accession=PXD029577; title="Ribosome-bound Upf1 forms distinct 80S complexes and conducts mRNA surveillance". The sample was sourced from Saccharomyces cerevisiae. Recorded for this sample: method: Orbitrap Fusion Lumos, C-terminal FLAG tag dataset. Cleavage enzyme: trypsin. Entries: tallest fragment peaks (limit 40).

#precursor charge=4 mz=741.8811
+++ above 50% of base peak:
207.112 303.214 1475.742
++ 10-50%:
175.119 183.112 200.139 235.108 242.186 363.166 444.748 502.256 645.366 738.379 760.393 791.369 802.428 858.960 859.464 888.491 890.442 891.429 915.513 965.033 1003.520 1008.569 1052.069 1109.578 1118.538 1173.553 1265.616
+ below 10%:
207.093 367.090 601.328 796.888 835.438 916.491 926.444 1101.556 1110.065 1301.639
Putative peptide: SFQVGNNDSSVILKPLFDDKDINDKR
Confidence: 99%
Formula: C129H206N36O44; Calculated mass: 2963.4989 Da; Precursor error: -1.2 ppm; Share of listed intensity explained: 80%; Bonds covered: 18 of 25; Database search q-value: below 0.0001; Source protein: U3 small nucleolar RNA-associated protein 8 (UTP8, P53276); Species: Saccharomyces cerevisiae; Stretches of unproven order: S1-F2, V4-N7, P15-L16, I22-D24
Labelled peaks: 175.119: y1; 207.112: a2; 235.108: b2; 242.186: int(LK); 303.214: y2; 363.166: b3; 444.748: y7²⁺; 502.256: y8²⁺; 645.366: y5; 738.379: y12²⁺; 760.393: y6; 802.428: y13²⁺; 858.960: y14²⁺; 859.464: y14²⁺ 13C; 888.491: y7; 915.513: y15²⁺; 965.033: y16²⁺; 1003.520: y8; 1008.569: y17²⁺; 1052.069: y18²⁺; 1109.578: y19²⁺; 1118.538: y9; 1265.616: y10; 1475.742: y12